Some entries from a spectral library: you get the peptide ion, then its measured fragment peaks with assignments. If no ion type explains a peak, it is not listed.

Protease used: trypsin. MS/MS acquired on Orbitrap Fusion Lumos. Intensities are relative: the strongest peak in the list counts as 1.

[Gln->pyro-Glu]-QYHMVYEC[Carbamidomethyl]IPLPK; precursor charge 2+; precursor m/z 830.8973
productMz=412.1606 h=1.00 label=b3
productMz=244.1650 h=1.00 label=y2
productMz=543.2017 h=0.61 label=b4
productMz=642.2681 h=0.55 label=b5
productMz=454.3013 h=0.40 label=y4
productMz=934.3759 h=0.30 label=b7
productMz=110.0713 h=0.27 label=imm. H
productMz=1019.5266 h=0.27 label=y8
productMz=384.1649 h=0.21 label=a3
productMz=1094.4153 h=0.18 label=b8
productMz=129.1018 h=0.17 label=y1-H2O
productMz=226.1549 h=0.17 label=y2-H2O
productMz=147.1127 h=0.16 label=y1
productMz=805.3256 h=0.13 label=b6
productMz=1207.4921 h=0.13 label=b9
productMz=614.2775 h=0.12 label=a5
productMz=1118.5913 h=0.10 label=y9
productMz=453.1421 h=0.10 label=YEC[Carbamidomethyl] internal
productMz=515.2075 h=0.10 label=a4
productMz=211.1436 h=0.08 label=IP internal
productMz=856.4612 h=0.08 label=y7
productMz=183.1487 h=0.07 label=IP-CO internal
productMz=133.0426 h=0.05 label=imm. C(cam)
productMz=727.4155 h=0.05 label=y6
productMz=130.0857 h=0.05 label=y1-NH3
productMz=566.2231 h=0.04 label=YEC[Carbamidomethyl]I internal
productMz=357.2478 h=0.04 label=y3
productMz=403.1676 h=0.03 label=b6++
How sure: 99%

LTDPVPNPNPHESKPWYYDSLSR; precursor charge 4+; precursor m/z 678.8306
productMz=1975.9230 h=1.00 label=y16
productMz=2187.0181 h=0.98 label=y18
productMz=1764.8279 h=0.59 label=y14
productMz=1186.5499 h=0.48 label=y9
productMz=212.1024 h=0.24 label=PN internal
productMz=2089.9778 h=0.18 label=y17
productMz=312.1546 h=0.14 label=b3-H2O
productMz=197.1279 h=0.13 label=b2-H2O
productMz=903.4161 h=0.13 label=y7
productMz=1667.7755 h=0.13 label=y13
productMz=187.1438 h=0.13 label=a2
productMz=740.3543 h=0.12 label=y6
productMz=462.2658 h=0.11 label=y4
productMz=1530.7207 h=0.09 label=y12
productMz=213.0863 h=0.09 label=DP internal
productMz=1401.6803 h=0.08 label=y11
productMz=215.1383 h=0.08 label=b2
productMz=2169.9922 h=0.08 label=y18-NH3
productMz=1957.9052 h=0.07 label=y16-H2O
productMz=184.1077 h=0.06 label=PN-CO internal
productMz=579.2855 h=0.06 label=PHESK internal
productMz=1089.5029 h=0.06 label=y8
productMz=185.0916 h=0.05 label=DP-CO internal
productMz=423.1975 h=0.05 label=PNPN internal
productMz=235.1186 h=0.04 label=PH internal
productMz=577.2944 h=0.04 label=y5
productMz=1746.8073 h=0.03 label=y14-H2O
productMz=175.1186 h=0.03 label=y1
productMz=330.1641 h=0.03 label=b3
productMz=446.2110 h=0.03 label=PNPH internal
productMz=364.1606 h=0.03 label=PHE internal
productMz=2286.0767 h=0.03 label=y19
productMz=314.1348 h=0.02 label=TDP internal
productMz=575.2583 h=0.02 label=PNPHE internal
productMz=413.2010 h=0.02 label=TDPV internal
productMz=526.2880 h=0.02 label=b5
productMz=825.3896 h=0.02 label=y13-H2O++
productMz=658.3239 h=0.02 label=b17+++
productMz=427.2182 h=0.02 label=b4
How sure: 99%